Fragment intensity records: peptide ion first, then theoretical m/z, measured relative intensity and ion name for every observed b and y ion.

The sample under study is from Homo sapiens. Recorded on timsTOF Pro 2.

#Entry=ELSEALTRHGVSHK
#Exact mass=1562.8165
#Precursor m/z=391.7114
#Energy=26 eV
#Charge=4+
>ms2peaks
1193.627 <156> b11
1105.623 <27> y10
921.501 <27> y8
820.454 <203> y7
664.353 <167> y6
661.352 <218> y12^2
617.836 <294> y11^2
553.315 <1000> y10^2
527.294 <216> y5
517.796 <290> y9^2
470.272 <120> y4
461.254 <239> y8^2
371.204 <245> y3
243.134 <165> b2

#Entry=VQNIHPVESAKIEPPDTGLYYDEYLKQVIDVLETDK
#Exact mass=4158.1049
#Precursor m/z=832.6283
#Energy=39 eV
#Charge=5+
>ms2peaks
1316.732 <49> b12
1309.150 <524> y22^2
1152.586 <410> y19^2
1124.075 <344> y18^2
1095.066 <120> b20^2
1075.553 <656> b10
1067.533 <568> y17^2
1031.562 <492> y9
1013.534 <574> b19^2
986.002 <448> y16^2
956.992 <771> b18^2
932.494 <131> y8
928.481 <328> b17^2
904.470 <563> y15^2
820.444 <404> b15^2
819.409 <317> y7
788.441 <312> b7
723.391 <612> b13^2
704.383 <235> y6
689.373 <49> b6
644.361 <1000> y11^2
605.314 <563> y5
580.314 <918> y10^2
492.230 <415> y4
459.246 <448> b8^2
455.261 <536> b4

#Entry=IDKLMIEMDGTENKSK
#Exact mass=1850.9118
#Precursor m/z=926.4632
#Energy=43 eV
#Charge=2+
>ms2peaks
1495.713 <741> y13
1382.629 <517> y12
1247.601 <457> b11
1138.505 <509> y10
1089.532 <319> b9
1009.462 <561> y9
878.421 <828> y8
843.464 <793> b7
763.394 <595> y7
714.422 <509> b6
605.325 <948> y5
601.338 <629> b5
470.297 <414> b4
362.240 <802> y3
234.145 <1000> y2

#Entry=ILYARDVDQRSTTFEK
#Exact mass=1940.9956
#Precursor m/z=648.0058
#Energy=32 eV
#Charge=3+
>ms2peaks
1074.558 <209> b9
946.499 <787> b8
914.963 <215> y15^2
898.452 <437> b15^2
858.421 <245> y14^2
833.931 <310> b14^2
831.472 <132> b7
776.889 <167> y13^2
760.397 <396> b13^2
732.404 <276> b6
712.351 <195> y6
709.873 <274> b12^2
625.319 <96> y5
615.833 <308> b10^2
605.807 <431> y10^2
556.273 <176> y9^2
524.271 <215> y4
498.759 <1000> y8^2
423.224 <184> y3
276.155 <287> y2

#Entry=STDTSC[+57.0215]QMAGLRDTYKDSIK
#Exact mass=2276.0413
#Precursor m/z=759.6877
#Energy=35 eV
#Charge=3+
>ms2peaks
1044.988 <702> y18^2
987.475 <562> y17^2
936.951 <921> y16^2
893.435 <754> y15^2
844.356 <1000> b15^2
813.419 <790> y14^2
762.825 <342> b14^2
462.256 <465> y4
405.162 <938> b4
347.229 <693> y3

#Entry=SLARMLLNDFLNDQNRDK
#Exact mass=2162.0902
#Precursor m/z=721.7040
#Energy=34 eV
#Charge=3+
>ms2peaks
1378.635 <250> y11
1274.693 <424> b11
1161.609 <378> b10
1149.565 <546> y9
1014.540 <442> b9
1009.000 <529> b17^2
1002.496 <535> y8
981.994 <843> y16^2
946.476 <209> y15^2
899.513 <570> b8
889.412 <901> y7
868.425 <477> y14^2
785.470 <529> b7
775.369 <459> y6
752.385 <814> b13^2
746.363 <668> y12^2
694.871 <593> b12^2
672.386 <343> b6
660.342 <285> y5
632.799 <698> y10^2
581.308 <622> b10^2
575.286 <529> y9^2
559.302 <622> b5
532.284 <529> y4
507.774 <546> b9^2
501.752 <564> y8^2
450.260 <692> b8^2
445.210 <1000> y7^2
428.262 <604> b4
388.188 <686> y6^2
330.675 <477> y5^2

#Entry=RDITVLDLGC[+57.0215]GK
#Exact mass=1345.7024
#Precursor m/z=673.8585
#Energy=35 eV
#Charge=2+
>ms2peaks
1200.604 <69> b11
1143.583 <354> b10
983.552 <479> b9
962.498 <514> y9
926.531 <639> b8
813.446 <646> b7
762.381 <486> y7
698.420 <882> b6
649.297 <562> y6
585.336 <1000> b5
534.270 <785> y5
421.186 <639> y4
385.219 <542> b3
364.165 <681> y3
272.135 <1000> b2